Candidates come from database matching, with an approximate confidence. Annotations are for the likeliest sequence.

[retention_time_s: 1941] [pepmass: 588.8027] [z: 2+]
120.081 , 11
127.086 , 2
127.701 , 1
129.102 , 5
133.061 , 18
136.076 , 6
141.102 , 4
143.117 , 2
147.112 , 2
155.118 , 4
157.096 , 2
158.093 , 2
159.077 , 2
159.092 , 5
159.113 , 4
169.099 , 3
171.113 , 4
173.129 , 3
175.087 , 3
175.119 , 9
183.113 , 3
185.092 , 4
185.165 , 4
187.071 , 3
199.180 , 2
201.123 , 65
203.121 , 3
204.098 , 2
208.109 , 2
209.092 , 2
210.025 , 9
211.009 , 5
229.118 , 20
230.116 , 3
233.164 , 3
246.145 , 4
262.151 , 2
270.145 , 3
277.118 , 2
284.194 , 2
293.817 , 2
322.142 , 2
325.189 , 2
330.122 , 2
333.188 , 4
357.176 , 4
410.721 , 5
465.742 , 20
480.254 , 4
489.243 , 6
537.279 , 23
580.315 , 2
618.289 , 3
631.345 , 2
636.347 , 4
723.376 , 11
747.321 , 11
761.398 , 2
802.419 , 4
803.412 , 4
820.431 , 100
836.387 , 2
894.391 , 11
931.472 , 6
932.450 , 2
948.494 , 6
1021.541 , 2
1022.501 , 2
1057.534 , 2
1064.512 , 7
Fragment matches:
820.431 y8+
201.123 a2+
537.279 y5+
465.742 y9-H2O++
229.118 b2+
120.081 imm. F
723.376 y7+
175.119 y1+
948.494 y9+
129.102 internal VG-CO
410.721 y8++
357.176 b3+
636.347 y6+
333.188 y3+
802.419 y8-H2O+
803.412 y8-NH3+
480.254 y4+
185.092 internal PS
262.151 y2+
157.096 internal VG
158.093 y1-NH3+
159.077 internal AS
Putative peptide: DIQPSVGFASR (prob. 0.99)
Modified residues: none; Elemental formula: C51H81N15O17; Theoretical neutral mass: 1175.5935 Da; Precursor error: -2.2 ppm; Explained intensity: 63%; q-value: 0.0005; Observed mass: 1175.591 Da

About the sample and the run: The study covers Escherichia coli and Saccharomyces cerevisiae. Conditions of this sample: material: recombinant Trx-Pol32 RBM (aa 248-264) fusion protein expressed in E. coli; treatment: in vitro kinase reaction with TAP-tagged Cdc7. The protease used was trypsin. The instrument was Orbitrap Exploris 480, and the fragmentation method was HCD.